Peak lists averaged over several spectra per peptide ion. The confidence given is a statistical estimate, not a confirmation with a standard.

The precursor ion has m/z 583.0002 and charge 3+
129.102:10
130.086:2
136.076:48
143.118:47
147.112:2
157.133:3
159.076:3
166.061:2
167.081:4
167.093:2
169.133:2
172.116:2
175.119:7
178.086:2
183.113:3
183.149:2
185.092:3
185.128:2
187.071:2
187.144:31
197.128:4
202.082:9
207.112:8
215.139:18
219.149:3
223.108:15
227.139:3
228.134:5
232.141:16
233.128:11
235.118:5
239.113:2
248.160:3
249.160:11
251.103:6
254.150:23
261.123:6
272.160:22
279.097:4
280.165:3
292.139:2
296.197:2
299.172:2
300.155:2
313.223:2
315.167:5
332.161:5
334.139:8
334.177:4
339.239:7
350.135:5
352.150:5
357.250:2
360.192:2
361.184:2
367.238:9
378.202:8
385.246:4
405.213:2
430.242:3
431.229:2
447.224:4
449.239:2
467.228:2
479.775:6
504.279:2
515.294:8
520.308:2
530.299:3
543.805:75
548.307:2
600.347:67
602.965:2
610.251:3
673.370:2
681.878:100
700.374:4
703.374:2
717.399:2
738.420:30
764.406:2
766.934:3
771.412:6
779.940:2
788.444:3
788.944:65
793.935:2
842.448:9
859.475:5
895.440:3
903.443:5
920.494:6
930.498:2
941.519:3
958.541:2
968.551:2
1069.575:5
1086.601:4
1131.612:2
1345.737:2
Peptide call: AVTLYLGAVAATVREGR - 99%
Mods: none
Formula: C77H131N23O23
Matched intensity: 75%
Assigned peaks:
| m/z | ion |
|---|---|
| 681.878 | y13²⁺ |
| 543.805 | y11²⁺ |
| 600.347 | y12²⁺ |
| 788.944 | y15²⁺ |
| 136.076 | Imm-Y |
| 143.118 | a2 |
| 187.144 | int TL-CO |
| 738.420 | y14²⁺ |
| 254.150 | b3-H2O |
| 272.160 | b3 |
| 215.139 | int TL |
| 232.141 | y2 |
| 842.448 | y8-NH3 |
| 367.238 | b4-H2O |
| 378.202 | int TLY |
| 515.294 | y10²⁺ |
| 175.119 | y1 |
| 479.775 | y9²⁺ |
| 859.475 | y8 |
| 1069.575 | y11-NH3 |
| 228.134 | int GAV |
| 1086.601 | y11 |
| 700.374 | y6-NH3 |
| 334.177 | int YLG |
| 197.128 | int TL-H2O |
| 385.246 | b4 |
| 430.242 | y8²⁺ |
| 788.444 | y7 |
| 530.299 | b5-H2O |
| 159.076 | int EG-CO |
| 958.541 | y9 |
| 360.192 | int TLY-H2O |
| 405.213 | int YLGA |
| 187.071 | int EG |
| 717.399 | y6 |
| 361.184 | y3 |
| 548.307 | b5 |
| 357.250 | a4 |
| 779.940 | y15-H2O²⁺ |
| 520.308 | a5 |
| 673.370 | y13-NH3²⁺ |
| 299.172 | int GAVA |

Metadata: The origin of the sample is Escherichia coli. Fragment ions were generated by HCD.